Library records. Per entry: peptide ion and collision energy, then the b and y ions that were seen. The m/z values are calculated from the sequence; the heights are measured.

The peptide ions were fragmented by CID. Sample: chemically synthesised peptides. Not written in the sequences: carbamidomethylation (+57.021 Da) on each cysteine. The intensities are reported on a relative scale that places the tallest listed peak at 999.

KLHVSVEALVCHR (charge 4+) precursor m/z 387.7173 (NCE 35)
127.087=1 b(3)^3+
156.593=8 y(2)^2+
158.074=15 y(3)^3+
160.109=4 b(4)^3+
175.119=126 y(1)
189.120=1 b(5)^3+
190.126=6 b(3)^2+
191.097=4 y(4)^3+
222.143=2 b(6)^3+
236.608=87 y(3)^2+
239.660=31 b(4)^2+
242.186=18 b(2)
252.471=8 y(6)^3+
283.176=67 b(5)^2+
286.142=135 y(4)^2+
295.485=11 y(7)^3+
312.178=144 y(2)
328.508=56 y(8)^3+
332.711=40 b(6)^2+
342.684=63 y(5)^2+
357.519=37 y(9)^3+
359.554=64 b(10)^3+
378.203=156 y(6)^2+
379.245=999 b(3)
390.541=4 y(10)^3+
397.232=31 b(7)^2+
432.751=138 b(8)^2+
436.228=48 y(11)^3+
442.724=206 y(7)^2+
458.583=9 b(12)^3+
472.209=475 y(3)
473.922=250 y(12)^3+
478.314=22 b(4)
489.293=245 b(9)^2+
492.258=497 y(8)^2+
535.774=360 y(9)^2+
538.827=20 b(10)^2+
565.346=14 b(5)
571.277=147 y(4)
585.308=43 y(10)^2+
618.842=4 b(11)^2+
653.838=2 y(11)^2+
664.414=6 b(6)
684.361=24 y(5)
687.372=1 b(12)^2+
710.380=2 y(12)^2+
755.398=21 y(6)
793.457=3 b(7)
864.494=21 b(8)
884.441=7 y(7)
977.578=3 b(9)

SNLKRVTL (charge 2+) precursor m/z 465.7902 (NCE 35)
132.102=11 y(1)
202.082=776 b(2)
233.150=295 y(2)
300.185=47 b(5)^2+
308.711=37 y(5)^2+
315.166=154 b(3)
332.218=34 y(3)
349.719=88 b(6)^2+
365.253=933 y(6)^2+
400.243=674 b(7)^2+
422.274=322 y(7)^2+
443.261=167 b(4)
488.319=510 y(4)
599.362=268 b(5)
616.414=999 y(5)
698.431=286 b(6)
729.498=476 y(6)
799.478=46 b(7)
843.541=4 y(7)

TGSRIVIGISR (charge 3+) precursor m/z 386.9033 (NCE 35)
159.076=29 b(2)
175.119=19 y(1)
188.121=14 y(3)^2+
216.632=52 y(4)^2+
246.108=7 b(3)
258.150=20 b(5)^2+
262.151=135 y(2)
273.174=341 y(5)^2+
307.685=440 b(6)^2+
322.708=21 y(6)^2+
364.227=360 b(7)^2+
375.235=191 y(3)
379.250=60 y(7)^2+
392.737=10 b(8)^2+
402.210=12 b(4)
432.257=999 y(4)
449.279=38 b(9)^2+
457.301=13 y(8)^2+
492.795=13 b(10)^2+
500.817=158 y(9)^2+
515.294=74 b(5)
529.327=150 y(10)^2+
545.341=433 y(5)
614.362=400 b(6)
644.409=11 y(6)
727.446=47 b(7)
757.493=2 y(7)
784.468=19 b(8)

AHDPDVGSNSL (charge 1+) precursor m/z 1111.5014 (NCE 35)
324.130=33 b(3)
420.209=3 y(4)
421.183=13 b(4)
477.230=43 y(5)
536.210=118 b(5)
576.299=83 y(6)
635.278=339 b(6)
691.326=13 y(7)
692.300=70 b(7)
779.332=89 b(8)
788.378=999 y(8)
893.375=190 b(9)
903.405=268 y(9)
980.407=184 b(10)
1040.464=76 y(10)

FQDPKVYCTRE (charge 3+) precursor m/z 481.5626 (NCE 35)
148.060=8 y(1)
152.584=1 y(2)^2+
203.108=88 y(3)^2+
276.134=222 b(2)
283.124=10 y(4)^2+
304.162=21 y(2)
308.658=6 b(5)^2+
358.192=8 b(6)^2+
364.655=27 y(5)^2+
391.161=347 b(3)
405.209=28 y(3)
414.189=14 y(6)^2+
439.724=14 b(7)^2+
478.237=3 y(7)^2+
488.214=7 b(4)
519.739=4 b(8)^2+
526.763=929 y(8)^2+
565.240=46 y(4)
570.263=2 b(9)^2+
584.277=999 y(9)^2+
616.309=13 b(5)
648.306=132 y(10)^2+
648.314=132 b(10)^2+
715.377=15 b(6)
728.303=54 y(5)
827.372=33 y(6)
878.441=2 b(7)
955.467=1 y(7)
1052.519=1 y(8)

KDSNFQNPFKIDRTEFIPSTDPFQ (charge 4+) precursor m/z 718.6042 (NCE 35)
244.129=3 b(2)
294.145=114 y(2)
391.198=707 y(3)
402.868=6 b(10)^3+
417.691=4 b(7)^2+
440.563=3 b(11)^3+
445.204=3 b(4)
478.905=1 b(12)^3+
506.225=99 y(4)
530.939=4 b(13)^3+
592.273=9 b(5)
607.272=28 y(5)
607.636=28 b(15)^3+
660.341=10 b(11)^2+
680.014=18 y(17)^3+
726.704=41 b(18)^3+
755.715=105 b(19)^3+
760.715=1 y(19)^3+
776.868=3 y(13)^2+
791.357=363 y(7)
795.905=13 b(13)^2+
834.374=13 b(7)
846.429=8 b(14)^2+
860.091=999 b(22)^3+
876.763=14 y(22)^3+
897.457=247 y(15)^2+
904.441=43 y(8)
915.105=25 y(23)^3+
931.427=2 b(8)
970.991=1 y(16)^2+
984.484=45 b(16)^2+
1019.518=7 y(17)^2+
1041.026=581 b(17)^2+
1078.495=6 b(9)
1089.553=5 b(18)^2+
1133.069=7 b(19)^2+
1140.568=1 y(19)^2+
1183.592=21 b(20)^2+
1206.590=3 b(10)
1241.106=127 b(21)^2+
1271.124=1 y(21)^2+
1289.632=7 b(22)^2+
1314.640=3 y(22)^2+
1319.674=1 b(11)

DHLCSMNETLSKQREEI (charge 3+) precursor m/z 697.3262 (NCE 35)
253.093=117 b(2)
261.145=3 y(2)
273.648=1 y(4)^2+
307.124=1 b(5)^2+
337.677=2 y(5)^2+
366.177=110 b(3)
390.187=2 y(3)
401.725=12 y(6)^2+
429.665=2 b(7)^2+
445.241=28 y(7)^2+
494.187=14 b(8)^2+
501.783=24 y(8)^2+
526.208=36 b(4)
544.710=12 b(9)^2+
546.288=47 y(4)
552.306=112 y(9)^2+
601.252=12 b(10)^2+
613.240=24 b(5)
616.828=16 y(10)^2+
644.768=24 b(11)^2+
674.347=145 y(5)
739.369=44 y(12)^2+
744.280=33 b(6)
772.845=6 b(13)^2+
782.885=205 y(13)^2+
802.442=62 y(6)
850.896=11 b(14)^2+
858.323=25 b(7)
862.901=839 y(14)^2+
889.474=162 y(7)
915.417=20 b(15)^2+
919.443=999 y(15)^2+
979.938=22 b(16)^2+
987.366=44 b(8)
1002.558=46 y(8)
1088.414=21 b(9)
1103.605=26 y(9)
1201.498=11 b(10)
1232.648=6 y(10)
1288.530=9 b(11)
1346.691=6 y(11)
1416.625=1 b(12)
1477.732=1 y(12)
1544.683=1 b(13)
1564.764=1 y(13)
1724.794=1 y(14)

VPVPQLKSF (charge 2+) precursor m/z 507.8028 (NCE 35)
166.086=49 y(1)
197.128=243 b(2)
253.118=116 y(2)
296.197=207 b(3)
311.682=7 y(5)^2+
360.208=208 y(6)^2+
381.213=43 y(3)
393.250=13 b(4)
409.742=179 y(7)^2+
425.263=122 b(8)^2+
458.269=414 y(8)^2+
494.297=46 y(4)
521.308=14 b(5)
622.356=27 y(5)
634.392=53 b(6)
719.409=999 y(6)
762.487=261 b(7)
818.477=154 y(7)
849.519=28 b(8)
915.530=44 y(8)